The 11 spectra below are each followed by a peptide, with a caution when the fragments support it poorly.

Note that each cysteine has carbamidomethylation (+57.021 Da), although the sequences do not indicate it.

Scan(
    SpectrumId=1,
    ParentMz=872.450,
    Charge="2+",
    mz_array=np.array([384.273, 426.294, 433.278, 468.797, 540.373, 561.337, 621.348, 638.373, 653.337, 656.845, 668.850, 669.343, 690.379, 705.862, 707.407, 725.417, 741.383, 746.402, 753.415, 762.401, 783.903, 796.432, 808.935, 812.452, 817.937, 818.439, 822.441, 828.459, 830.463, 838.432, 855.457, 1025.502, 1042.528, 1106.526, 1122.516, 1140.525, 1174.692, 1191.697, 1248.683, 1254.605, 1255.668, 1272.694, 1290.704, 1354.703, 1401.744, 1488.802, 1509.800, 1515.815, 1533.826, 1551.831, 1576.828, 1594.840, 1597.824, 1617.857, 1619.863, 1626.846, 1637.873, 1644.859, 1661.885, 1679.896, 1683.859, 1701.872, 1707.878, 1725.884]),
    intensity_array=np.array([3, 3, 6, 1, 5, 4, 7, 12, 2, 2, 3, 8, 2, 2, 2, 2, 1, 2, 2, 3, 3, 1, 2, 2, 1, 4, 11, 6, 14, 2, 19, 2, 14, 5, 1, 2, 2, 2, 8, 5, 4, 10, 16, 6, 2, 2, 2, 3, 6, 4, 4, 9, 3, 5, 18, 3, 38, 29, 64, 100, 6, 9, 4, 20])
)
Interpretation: RLRPDRVAM(ox)QDATAQ
How sure: likely
Competing matches: none close
Neutral mass: 1742.885 Da
Matched peaks: y10 = 1106.526, b3 = 426.294, b5 = 638.373, b11 = 1354.703, b14 = 1597.824, y10-CH4SO = 1042.528, y12-CH4SO = 1254.605, b5-NH3 = 621.348, b11-CH4SO = 1290.704, b11-H2O²⁺ = 668.850, b11-NH3²⁺ = 669.343, b14-CH4SO = 1533.826

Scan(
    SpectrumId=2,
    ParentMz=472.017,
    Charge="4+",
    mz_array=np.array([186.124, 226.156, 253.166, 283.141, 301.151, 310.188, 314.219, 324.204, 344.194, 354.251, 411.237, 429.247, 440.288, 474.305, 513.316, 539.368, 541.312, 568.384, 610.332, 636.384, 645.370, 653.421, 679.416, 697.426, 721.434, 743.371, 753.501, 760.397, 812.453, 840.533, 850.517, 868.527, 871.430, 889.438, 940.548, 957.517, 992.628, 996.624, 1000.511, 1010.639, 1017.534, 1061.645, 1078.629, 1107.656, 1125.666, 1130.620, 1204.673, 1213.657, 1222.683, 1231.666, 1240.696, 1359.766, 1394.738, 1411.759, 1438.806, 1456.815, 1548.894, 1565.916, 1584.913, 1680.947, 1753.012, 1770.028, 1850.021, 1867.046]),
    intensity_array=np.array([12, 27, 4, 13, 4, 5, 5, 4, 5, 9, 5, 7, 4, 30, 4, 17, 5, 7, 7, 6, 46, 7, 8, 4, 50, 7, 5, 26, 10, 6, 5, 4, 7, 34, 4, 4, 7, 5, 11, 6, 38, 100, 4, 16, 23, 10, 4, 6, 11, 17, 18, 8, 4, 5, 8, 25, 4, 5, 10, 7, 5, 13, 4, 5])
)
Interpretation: DGKKPKTIKEDNGIRVS
How sure: confident
Competing matches: none close
Explained intensity: 66%; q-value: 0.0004; Neutral mass: 1884.039 Da
Matched peaks: y4 = 474.305, y6 = 645.370, y7 = 760.397, y8 = 889.438, y9 = 1017.534, y10 = 1130.620, y11 = 1231.666, y12 = 1359.766, y13 = 1456.815, y14 = 1584.913, y16 = 1770.028, b3 = 301.151, b4 = 429.247, b8 = 868.527, b9 = 996.624, b10 = 1125.666, b11 = 1240.696, b13 = 1411.759, b15 = 1680.947, y3-NH3 = 344.194, y5-H2O = 513.316, y7-NH3 = 743.371, y8-H2O = 871.430, y9-NH3 = 1000.511, y11-H2O = 1213.657, y13-H2O = 1438.806, y16-NH3 = 1753.012, b3-H2O = 283.141, b4-H2O = 411.237, b6-H2O = 636.384, b8-H2O = 850.517, b10-H2O = 1107.656, b11-H2O = 1222.683, b13-NH3 = 1394.738, a8 = 840.533, internal GK = 186.124, internal KP = 226.156, internal GKK = 314.219, internal KKP = 354.251, internal PKTI = 440.288, internal PKTIK = 568.384, internal PKTIKE = 697.426

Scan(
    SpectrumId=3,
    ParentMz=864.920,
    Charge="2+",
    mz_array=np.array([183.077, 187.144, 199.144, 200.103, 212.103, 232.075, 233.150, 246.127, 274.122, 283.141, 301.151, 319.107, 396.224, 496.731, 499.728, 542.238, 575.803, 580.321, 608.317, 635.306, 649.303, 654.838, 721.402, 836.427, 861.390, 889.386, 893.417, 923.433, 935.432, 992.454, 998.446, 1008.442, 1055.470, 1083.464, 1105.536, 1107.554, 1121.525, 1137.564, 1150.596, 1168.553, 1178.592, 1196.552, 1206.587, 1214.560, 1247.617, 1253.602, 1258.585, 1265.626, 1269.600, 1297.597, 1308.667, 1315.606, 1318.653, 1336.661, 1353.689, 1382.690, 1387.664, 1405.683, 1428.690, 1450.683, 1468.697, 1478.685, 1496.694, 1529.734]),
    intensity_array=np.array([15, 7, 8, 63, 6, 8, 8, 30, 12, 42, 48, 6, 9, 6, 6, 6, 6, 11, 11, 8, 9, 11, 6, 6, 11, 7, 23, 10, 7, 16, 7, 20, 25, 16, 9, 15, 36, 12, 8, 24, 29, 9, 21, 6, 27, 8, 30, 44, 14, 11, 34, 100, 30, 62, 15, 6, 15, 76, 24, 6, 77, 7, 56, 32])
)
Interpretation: AQTIGHLDRDASACIT
How sure: confident
Competing matches: none close
Explained intensity: 71%; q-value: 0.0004; Neutral mass: 1727.825 Da
Matched peaks: y2 = 233.150, y8 = 893.417, y9 = 1008.442, y10 = 1121.525, y11 = 1258.585, y12 = 1315.606, y13 = 1428.690, y14 = 1529.734, b2 = 200.103, b3 = 301.151, b6 = 608.317, b7 = 721.402, b8 = 836.427, b10 = 1107.554, b11 = 1178.592, b12 = 1265.626, b13 = 1336.661, b14 = 1496.694, y12-H2O = 1297.597, y12-H2O²⁺ = 649.303, b2-NH3 = 183.077, b3-H2O = 283.141, b4-H2O = 396.224, b12-H2O = 1247.617, b13-H2O = 1318.653, b14-H2O = 1478.685, a6 = 580.321, a11 = 1150.596, a13 = 1308.667, a14 = 1468.697, internal AC = 232.075, internal CI-CO = 246.127, internal CI = 274.122, internal SAC = 319.107

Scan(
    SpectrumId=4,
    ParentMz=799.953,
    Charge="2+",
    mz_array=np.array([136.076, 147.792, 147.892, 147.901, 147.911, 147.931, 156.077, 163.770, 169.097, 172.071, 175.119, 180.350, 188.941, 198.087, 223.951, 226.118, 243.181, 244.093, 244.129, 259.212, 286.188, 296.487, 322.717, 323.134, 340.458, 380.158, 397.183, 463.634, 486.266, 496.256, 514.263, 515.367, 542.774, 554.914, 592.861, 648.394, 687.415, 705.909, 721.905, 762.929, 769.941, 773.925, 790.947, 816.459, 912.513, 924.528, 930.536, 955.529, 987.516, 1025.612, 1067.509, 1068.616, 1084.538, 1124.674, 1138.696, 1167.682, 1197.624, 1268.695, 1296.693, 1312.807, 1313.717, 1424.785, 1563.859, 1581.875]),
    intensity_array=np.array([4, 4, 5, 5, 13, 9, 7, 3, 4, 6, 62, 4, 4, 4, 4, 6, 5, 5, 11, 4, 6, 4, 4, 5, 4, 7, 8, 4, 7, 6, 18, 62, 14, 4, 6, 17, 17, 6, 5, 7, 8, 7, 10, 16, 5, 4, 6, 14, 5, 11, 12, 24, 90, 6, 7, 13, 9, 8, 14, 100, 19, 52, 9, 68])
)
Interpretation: GNDKVIREGDIVKR
How sure: confident
Competing matches: none close
Explained intensity: 68%; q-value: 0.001; Neutral mass: 1597.891 Da
Matched peaks: y1 = 175.119, y4 = 515.367, y6 = 687.415, y7 = 816.459, y10²⁺ = 592.861, y11 = 1312.807, b2 = 172.071, b5 = 514.263, b10 = 1084.538, b10²⁺ = 542.774, b11 = 1197.624, b12 = 1296.693, b13 = 1424.785, y2-NH3 = 286.188, y8-NH3 = 955.529, y9-NH3 = 1068.616, y10-NH3 = 1167.682, y11-NH3²⁺ = 648.394, y12-NH3²⁺ = 705.909, y13-NH3²⁺ = 762.929, b4-H2O = 397.183, b5-H2O = 496.256, b10-NH3 = 1067.509, a5 = 486.266, a12 = 1268.695, prec-H2O²⁺ = 790.947, internal DK = 244.129

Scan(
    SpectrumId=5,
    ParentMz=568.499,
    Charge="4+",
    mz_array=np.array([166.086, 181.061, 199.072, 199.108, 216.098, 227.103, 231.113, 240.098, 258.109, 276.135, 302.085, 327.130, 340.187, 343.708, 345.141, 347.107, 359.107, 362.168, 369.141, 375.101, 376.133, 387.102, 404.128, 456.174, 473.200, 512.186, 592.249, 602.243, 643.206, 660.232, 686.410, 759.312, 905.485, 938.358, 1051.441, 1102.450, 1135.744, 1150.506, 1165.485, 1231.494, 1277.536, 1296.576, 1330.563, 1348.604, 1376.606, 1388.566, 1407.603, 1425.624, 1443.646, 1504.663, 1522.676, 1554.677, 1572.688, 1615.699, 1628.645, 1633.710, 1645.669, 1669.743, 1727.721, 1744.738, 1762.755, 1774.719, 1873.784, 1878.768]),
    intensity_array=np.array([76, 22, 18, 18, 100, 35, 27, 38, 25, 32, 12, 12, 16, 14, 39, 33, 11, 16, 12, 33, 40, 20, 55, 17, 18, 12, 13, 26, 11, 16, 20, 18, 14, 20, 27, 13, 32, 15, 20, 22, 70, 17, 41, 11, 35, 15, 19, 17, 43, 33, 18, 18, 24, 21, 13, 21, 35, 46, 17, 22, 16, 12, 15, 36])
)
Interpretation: SQEQEPEIVEKQADNDVQF + a calcium ion in place of two protons (+37.947 Da) (site open)
How sure: probable
Competing matches: none close
Neutral mass: 2269.967 Da
Matched peaks: y1 = 166.086, y5 = 660.232, y9 = 1102.450, y10 = 1231.494, y11 = 1330.563, y12 = 1443.646, y13 = 1572.688, y14 = 1669.743, b2 = 216.098, b3 = 345.141, b4 = 473.200, b5 = 602.243, b16 = 1878.768, y2-H2O = 276.135, y5-NH3 = 643.206, y12-H2O = 1425.624, y13-H2O = 1554.677, b2-NH3 = 199.072, b3-H2O = 327.130, b4-NH3 = 456.174, internal PEI = 340.187

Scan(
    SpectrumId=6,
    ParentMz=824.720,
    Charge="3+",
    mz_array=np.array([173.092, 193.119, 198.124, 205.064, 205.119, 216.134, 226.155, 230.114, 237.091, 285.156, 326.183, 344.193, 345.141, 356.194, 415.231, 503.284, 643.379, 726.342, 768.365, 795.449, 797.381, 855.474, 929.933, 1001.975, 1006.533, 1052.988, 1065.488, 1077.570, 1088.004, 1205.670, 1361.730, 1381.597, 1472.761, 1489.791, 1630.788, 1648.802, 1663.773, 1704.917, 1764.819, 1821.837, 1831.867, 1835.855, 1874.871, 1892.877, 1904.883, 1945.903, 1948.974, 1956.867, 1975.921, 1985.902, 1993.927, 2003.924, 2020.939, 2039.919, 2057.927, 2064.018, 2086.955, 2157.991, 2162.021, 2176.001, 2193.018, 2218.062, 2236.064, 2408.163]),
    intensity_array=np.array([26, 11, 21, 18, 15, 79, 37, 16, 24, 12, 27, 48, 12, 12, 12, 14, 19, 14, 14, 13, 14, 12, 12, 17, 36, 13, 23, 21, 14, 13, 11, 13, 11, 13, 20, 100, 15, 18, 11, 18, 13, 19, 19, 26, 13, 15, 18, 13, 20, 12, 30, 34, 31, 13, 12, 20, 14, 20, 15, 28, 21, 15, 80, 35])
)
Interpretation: SKQATGGPKPRGPKAQDEDDDGM(ox)A
How sure: probable
Competing matches: none close
Explained intensity: 43%; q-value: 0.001; Neutral mass: 2471.138 Da
Matched peaks: y2 = 237.091, y19 = 1956.867, y20 = 2057.927, b2 = 216.134, b3 = 344.193, b4 = 415.231, b9 = 855.474, b16²⁺ = 795.449, b17 = 1704.917, b19 = 1948.974, b20 = 2064.018, b22 = 2236.064, y2-CH4SO = 173.092, y3-CH4SO = 230.114, y4-CH4SO = 345.141, y18-CH4SO = 1835.855, y19-CH4SO = 1892.877, y20-CH4SO = 1993.927, y20-H2O = 2039.919, y22-CH4SO = 2193.018, b2-H2O = 198.124, b3-H2O = 326.183, b21-NH3 = 2162.021, b22-H2O = 2218.062

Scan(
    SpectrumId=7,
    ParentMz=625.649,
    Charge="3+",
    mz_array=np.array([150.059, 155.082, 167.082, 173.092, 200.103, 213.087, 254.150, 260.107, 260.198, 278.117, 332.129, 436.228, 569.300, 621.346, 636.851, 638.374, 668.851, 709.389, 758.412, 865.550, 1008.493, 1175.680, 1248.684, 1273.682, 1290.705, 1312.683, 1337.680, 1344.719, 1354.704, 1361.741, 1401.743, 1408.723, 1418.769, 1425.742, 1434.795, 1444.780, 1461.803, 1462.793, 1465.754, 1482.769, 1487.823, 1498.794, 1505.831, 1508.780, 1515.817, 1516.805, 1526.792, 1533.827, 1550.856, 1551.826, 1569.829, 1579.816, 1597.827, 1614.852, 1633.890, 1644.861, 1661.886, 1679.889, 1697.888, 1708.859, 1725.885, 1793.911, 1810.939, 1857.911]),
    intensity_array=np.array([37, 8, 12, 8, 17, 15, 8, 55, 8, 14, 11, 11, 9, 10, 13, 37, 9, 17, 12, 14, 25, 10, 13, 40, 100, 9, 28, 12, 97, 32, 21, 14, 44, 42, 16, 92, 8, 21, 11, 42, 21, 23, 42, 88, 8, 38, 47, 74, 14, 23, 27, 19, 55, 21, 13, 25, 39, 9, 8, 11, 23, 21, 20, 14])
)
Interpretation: RLRPDRVAM(ox)QDATAQM
How sure: probable
Competing matches: none close
Explained intensity: 55%; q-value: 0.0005; Neutral mass: 1873.925 Da
Matched peaks: y1 = 150.059, y2 = 278.117, b5 = 638.374, b11 = 1354.704, b12 = 1425.742, b13 = 1526.792, b14 = 1597.827, b15 = 1725.885, y2-H2O = 260.107, y3-NH3 = 332.129, b5-NH3 = 621.346, b10-CH4SO = 1175.680, b11-CH4SO = 1290.705, b11-NH3 = 1337.680, b11-H2O²⁺ = 668.851, b12-CH4SO = 1361.741, b12-NH3 = 1408.723, b13-CH4SO = 1462.793, b13-H2O = 1508.780, b14-CH4SO = 1533.827, b14-H2O = 1579.816, b15-CH4SO = 1661.886, b15-NH3 = 1708.859, a13 = 1498.794, a14 = 1569.829, a15 = 1697.888

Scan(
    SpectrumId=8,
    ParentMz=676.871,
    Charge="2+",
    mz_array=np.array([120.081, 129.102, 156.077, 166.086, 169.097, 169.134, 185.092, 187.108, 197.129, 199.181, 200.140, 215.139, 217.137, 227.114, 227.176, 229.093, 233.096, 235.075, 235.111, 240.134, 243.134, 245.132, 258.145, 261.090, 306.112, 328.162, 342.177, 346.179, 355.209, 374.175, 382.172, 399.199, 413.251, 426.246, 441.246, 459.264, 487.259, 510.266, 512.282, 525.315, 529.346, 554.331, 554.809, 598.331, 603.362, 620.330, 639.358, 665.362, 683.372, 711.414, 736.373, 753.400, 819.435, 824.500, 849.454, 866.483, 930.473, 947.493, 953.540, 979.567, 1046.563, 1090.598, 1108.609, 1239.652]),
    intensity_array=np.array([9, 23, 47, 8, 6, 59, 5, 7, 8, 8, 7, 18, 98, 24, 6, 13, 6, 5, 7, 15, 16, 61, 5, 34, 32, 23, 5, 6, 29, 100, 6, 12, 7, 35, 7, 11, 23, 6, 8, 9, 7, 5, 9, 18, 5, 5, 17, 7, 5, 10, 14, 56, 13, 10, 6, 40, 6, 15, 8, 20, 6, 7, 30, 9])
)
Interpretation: IMELINNVAKAH
How sure: confident
Competing matches: none close
Explained intensity: 72%; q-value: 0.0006; Neutral mass: 1351.727 Da
Matched peaks: y1 = 156.077, y2 = 227.114, y3 = 355.209, y4 = 426.246, y5 = 525.315, y6 = 639.358, y7 = 753.400, y8 = 866.483, y9 = 979.567, y10 = 1108.609, y10²⁺ = 554.809, y11 = 1239.652, y11²⁺ = 620.330, b2 = 245.132, b3 = 374.175, b4 = 487.259, y7-NH3 = 736.373, y8-NH3 = 849.454, y10-H2O = 1090.598, a2 = 217.137, a3 = 346.179, a4 = 459.264, internal LI-CO = 199.181, internal AK = 200.140, internal EL-CO = 215.139, internal LI = 227.176, internal NN = 229.093, internal ME-CO = 233.096, internal EL = 243.134, internal ME = 261.090, internal NNV = 328.162, internal INN = 342.177, internal NNVA = 399.199, internal NVAK = 413.251, internal INNV = 441.246

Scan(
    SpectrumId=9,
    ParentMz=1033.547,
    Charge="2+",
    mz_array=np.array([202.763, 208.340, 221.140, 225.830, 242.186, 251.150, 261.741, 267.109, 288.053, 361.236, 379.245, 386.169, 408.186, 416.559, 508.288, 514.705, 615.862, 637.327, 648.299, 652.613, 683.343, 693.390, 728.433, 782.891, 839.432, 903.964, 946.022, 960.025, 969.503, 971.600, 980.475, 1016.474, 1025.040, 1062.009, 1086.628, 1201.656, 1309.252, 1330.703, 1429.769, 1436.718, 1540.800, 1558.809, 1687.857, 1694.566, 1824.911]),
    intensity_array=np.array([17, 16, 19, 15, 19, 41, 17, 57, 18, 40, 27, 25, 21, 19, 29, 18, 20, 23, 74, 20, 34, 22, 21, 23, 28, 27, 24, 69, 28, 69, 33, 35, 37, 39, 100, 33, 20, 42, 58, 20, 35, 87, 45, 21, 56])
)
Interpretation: KLHEEVEDDRKVKQALE
How sure: confident
Competing matches: none close
Explained intensity: 62%; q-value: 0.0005; Neutral mass: 2065.079 Da
Matched peaks: y8 = 971.600, y9 = 1086.628, y10 = 1201.656, y11 = 1330.703, y12 = 1429.769, y13 = 1558.809, y14 = 1687.857, y15 = 1824.911, y16²⁺ = 969.503, b2 = 242.186, b3 = 379.245, b4 = 508.288, b5 = 637.327, b8 = 980.475, b16²⁺ = 960.025, y13-H2O = 1540.800, y15-H2O²⁺ = 903.964, b3-H2O = 361.236, prec-NH3²⁺ = 1025.040, internal LH = 251.150, internal HE = 267.109

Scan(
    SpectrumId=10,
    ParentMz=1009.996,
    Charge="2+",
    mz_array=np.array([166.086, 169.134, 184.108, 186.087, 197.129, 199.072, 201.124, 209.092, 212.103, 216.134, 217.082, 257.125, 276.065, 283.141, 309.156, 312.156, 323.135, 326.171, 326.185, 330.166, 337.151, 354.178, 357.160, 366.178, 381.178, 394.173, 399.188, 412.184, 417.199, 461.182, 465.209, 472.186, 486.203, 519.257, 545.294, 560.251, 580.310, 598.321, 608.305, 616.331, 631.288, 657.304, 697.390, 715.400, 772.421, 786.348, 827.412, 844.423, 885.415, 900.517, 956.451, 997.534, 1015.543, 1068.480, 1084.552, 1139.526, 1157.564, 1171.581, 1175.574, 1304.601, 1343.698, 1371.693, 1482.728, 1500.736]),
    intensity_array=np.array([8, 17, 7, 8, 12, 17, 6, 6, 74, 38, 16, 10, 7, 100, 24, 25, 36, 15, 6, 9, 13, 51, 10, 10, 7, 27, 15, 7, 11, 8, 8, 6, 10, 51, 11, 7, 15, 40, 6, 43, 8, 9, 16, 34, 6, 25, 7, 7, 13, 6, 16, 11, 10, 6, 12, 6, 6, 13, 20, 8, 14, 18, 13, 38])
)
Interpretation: ESLSKAVGKDCPVEPNAAF
How sure: confident
Competing matches: none close
Explained intensity: 60%; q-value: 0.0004; Neutral mass: 2017.977 Da
Matched peaks: y1 = 166.086, y5 = 519.257, y8 = 844.423, y12 = 1304.601, b2 = 217.082, b3 = 330.166, b4 = 417.199, b5 = 545.294, b6 = 616.331, b7 = 715.400, b8 = 772.421, b9 = 900.517, b10 = 1015.543, b11 = 1175.574, b13 = 1371.693, b14 = 1500.736, b2-H2O = 199.072, b3-H2O = 312.156, b4-H2O = 399.188, b6-H2O = 598.321, b7-H2O = 697.390, b10-H2O = 997.534, b11-H2O = 1157.564, b14-H2O = 1482.728, a13 = 1343.698, internal NAA = 257.125, internal PNA = 283.141, internal PVE = 326.171, internal PNAA = 354.178, internal CPV = 357.160, internal EPNA = 412.184, internal GKDC = 461.182, internal DCPV = 472.186, internal CPVE = 486.203, internal PVEPNA = 608.305

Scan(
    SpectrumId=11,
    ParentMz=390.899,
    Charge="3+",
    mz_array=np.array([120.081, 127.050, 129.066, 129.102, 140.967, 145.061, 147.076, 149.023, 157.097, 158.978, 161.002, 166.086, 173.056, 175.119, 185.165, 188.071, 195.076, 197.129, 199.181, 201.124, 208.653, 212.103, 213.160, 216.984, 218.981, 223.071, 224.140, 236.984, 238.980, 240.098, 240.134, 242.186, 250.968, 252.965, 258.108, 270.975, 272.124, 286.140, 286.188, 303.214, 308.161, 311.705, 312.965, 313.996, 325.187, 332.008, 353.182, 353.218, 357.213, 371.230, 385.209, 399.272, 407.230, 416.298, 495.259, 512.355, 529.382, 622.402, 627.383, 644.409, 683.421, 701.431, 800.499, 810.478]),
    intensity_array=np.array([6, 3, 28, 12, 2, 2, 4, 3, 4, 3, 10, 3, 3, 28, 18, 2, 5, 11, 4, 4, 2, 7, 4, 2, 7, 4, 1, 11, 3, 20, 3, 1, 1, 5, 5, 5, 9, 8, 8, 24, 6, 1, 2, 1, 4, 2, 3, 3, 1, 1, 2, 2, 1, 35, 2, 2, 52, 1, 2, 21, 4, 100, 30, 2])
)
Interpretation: EQIVGDLIKR
How sure: confident
Competing matches: none close
Explained intensity: 71%; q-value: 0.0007; Neutral mass: 1169.675 Da
Matched peaks: y1 = 175.119, y2 = 303.214, y3 = 416.298, y3²⁺ = 208.653, y4 = 529.382, y5 = 644.409, y6 = 701.431, y7 = 800.499, b2 = 258.108, y2-NH3 = 286.188, y3-NH3 = 399.272, y4-NH3 = 512.355, y5-NH3 = 627.383, y6-H2O = 683.421, b2-H2O = 240.098, b3-H2O = 353.182, internal VG-CO = 129.102, internal GD-CO = 145.061, internal VG = 157.097, internal GD = 173.056, internal IV-CO = 185.165, internal IV = 213.160, internal IK = 242.186, internal VGD = 272.124, internal GDL = 286.140, internal IVGD = 385.209

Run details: Sample origin: Caenorhabditis elegans. The protease here was chymotrypsin.